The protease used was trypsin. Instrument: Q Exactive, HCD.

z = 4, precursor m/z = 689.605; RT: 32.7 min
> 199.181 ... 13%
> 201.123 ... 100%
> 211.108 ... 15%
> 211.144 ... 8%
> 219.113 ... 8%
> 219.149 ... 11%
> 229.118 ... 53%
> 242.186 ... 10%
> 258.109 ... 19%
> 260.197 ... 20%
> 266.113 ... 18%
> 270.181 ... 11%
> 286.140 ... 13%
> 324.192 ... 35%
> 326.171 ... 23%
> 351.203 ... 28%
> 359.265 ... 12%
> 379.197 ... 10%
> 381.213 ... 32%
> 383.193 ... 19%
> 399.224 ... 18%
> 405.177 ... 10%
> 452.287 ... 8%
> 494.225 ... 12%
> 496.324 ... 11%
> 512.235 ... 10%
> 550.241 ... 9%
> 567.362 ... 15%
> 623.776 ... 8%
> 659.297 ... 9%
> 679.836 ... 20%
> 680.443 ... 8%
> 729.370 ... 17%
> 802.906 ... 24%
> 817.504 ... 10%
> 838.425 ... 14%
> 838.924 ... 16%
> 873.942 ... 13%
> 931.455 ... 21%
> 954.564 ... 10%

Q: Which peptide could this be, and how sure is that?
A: EVLGVEGPIDAAFVC(+57.02)Q(+0.98)DHHIAHVIK
Confidence: 0.95
Runners-up: none close

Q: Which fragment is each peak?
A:
201.123  a2
211.108  b2-H2O
211.144  PI internal
219.113  AF internal
229.118  b2
242.186  y2-H2O
258.109  DAA internal
260.197  y2
270.181  VLG internal
286.140  GVE internal
324.192  b3-H2O
326.171  PID internal
359.265  y3
381.213  b4-H2O
383.193  VEGP internal
399.224  b4
405.177  DAAF internal
496.324  y4
567.362  y5
679.836  y11++
680.443  y6
729.370  y12++
802.906  y13++
817.504  y7
838.425  y14++
838.924  y14++ iso1
873.942  y15++
931.455  y16++
954.564  y8

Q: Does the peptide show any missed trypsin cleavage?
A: The peptide contains none.

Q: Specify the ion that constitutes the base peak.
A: For m/z 201.123, the assignment is a2: the first 2 residues (EV), charge 1+, minus CO.

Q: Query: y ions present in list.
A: y2, y3, y4, y5, y6, y7, y8, y11, y12, y13, y14, y15 and y16.

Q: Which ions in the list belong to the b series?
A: b2 and b4.